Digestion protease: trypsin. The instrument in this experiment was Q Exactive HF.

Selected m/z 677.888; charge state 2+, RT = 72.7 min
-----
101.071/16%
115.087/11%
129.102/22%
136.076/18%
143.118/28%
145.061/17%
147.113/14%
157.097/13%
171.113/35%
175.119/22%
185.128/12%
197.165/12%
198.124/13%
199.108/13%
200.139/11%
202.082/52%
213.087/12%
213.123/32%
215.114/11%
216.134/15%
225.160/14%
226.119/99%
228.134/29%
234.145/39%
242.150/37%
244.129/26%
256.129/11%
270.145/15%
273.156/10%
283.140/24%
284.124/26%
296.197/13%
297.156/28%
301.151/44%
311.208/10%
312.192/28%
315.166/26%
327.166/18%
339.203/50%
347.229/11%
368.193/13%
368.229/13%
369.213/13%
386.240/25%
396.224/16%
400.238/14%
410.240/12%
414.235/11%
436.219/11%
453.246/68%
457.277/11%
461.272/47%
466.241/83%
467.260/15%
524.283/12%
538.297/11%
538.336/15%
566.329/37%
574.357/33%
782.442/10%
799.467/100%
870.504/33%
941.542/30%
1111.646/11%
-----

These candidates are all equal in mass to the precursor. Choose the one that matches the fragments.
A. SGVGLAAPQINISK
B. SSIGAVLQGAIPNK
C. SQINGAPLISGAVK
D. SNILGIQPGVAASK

(A)
b and y ions with a match: 14 for A, 1 for B, 3 for C and 5 for D.

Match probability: 99%
Fragment annotation:
Q immonium 101.07
y1-H2O 129.10
b2 145.06
y1 147.11
a3 216.13
b3-H2O 226.12
y2 234.15
int(GLA) 242.15
b3 244.13
a4 273.16
b4-H2O 283.14
int(APQ) 297.16
b4 301.15
int(NIS) 315.17
int(PQI) 339.20
y3 347.23
int(AAPQ) 368.19
a5 386.24
b5-H2O 396.22
y7^2 400.24
int(APQI) 410.24
b5 414.24
int(PQIN) 453.25
y4 461.27
b6-H2O 467.26
b7-H2O 538.30
int(PQINI) 566.33
y5 574.36
y7-NH3 782.44
y7 799.47
y8 870.50
y9 941.54
y11 1111.65